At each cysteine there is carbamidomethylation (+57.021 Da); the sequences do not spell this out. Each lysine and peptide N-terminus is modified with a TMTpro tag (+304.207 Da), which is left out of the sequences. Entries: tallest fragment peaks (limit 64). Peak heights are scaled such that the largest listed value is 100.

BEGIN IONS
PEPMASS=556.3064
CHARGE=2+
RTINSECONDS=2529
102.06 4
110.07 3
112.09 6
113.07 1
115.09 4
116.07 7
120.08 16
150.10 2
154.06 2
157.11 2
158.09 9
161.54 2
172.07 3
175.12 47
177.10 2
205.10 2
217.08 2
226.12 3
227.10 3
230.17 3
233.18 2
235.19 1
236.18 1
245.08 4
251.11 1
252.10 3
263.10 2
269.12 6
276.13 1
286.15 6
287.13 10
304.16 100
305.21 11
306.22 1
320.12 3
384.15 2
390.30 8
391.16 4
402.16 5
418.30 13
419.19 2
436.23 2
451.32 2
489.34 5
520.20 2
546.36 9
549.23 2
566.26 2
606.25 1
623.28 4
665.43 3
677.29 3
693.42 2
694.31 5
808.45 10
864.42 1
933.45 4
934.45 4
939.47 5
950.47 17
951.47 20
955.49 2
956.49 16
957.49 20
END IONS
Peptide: IAGFDER
Assignment confidence: confident, 99%
Mass error: -1.0 ppm | Cleavages seen: 6 of 6 | From protein: DNA-dependent protein kinase catalytic subunit (PRKDC, P78527) | Species: Homo sapiens | Residues whose order the peaks leave open: none
Ion assignments: 102.06 imm(E); 112.09 imm(R-NH3); 120.08 imm(F); 157.11 y1-H2O; 158.09 y1-NH3; 175.12 y1; 177.10 internal GF-CO; 205.10 internal GF; 217.08 internal DE-CO; 245.08 internal DE; 263.10 internal FD; 276.13 internal AGF; 286.15 y2-H2O; 287.13 y2-NH3; 304.16 y2; 305.21 whole tag; 320.12 internal GFD; 390.30 a1; 391.16 internal AGFD; 402.16 y3-NH3; 418.30 b1; 419.19 y3; 489.34 b2; 546.36 b3; 549.23 y4-NH3; 566.26 y4; 606.25 y5-NH3; 623.28 y5; 665.43 a4; 677.29 y6-NH3; 693.42 b4; 694.31 y6; 808.45 b5

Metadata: In terms of species, the sample is from Homo sapiens. Recorded for this sample: strain: HEK293; material: cells; fraction: 8. Protease for the digest: trypsin. These are HCD spectra acquired on Q Exactive.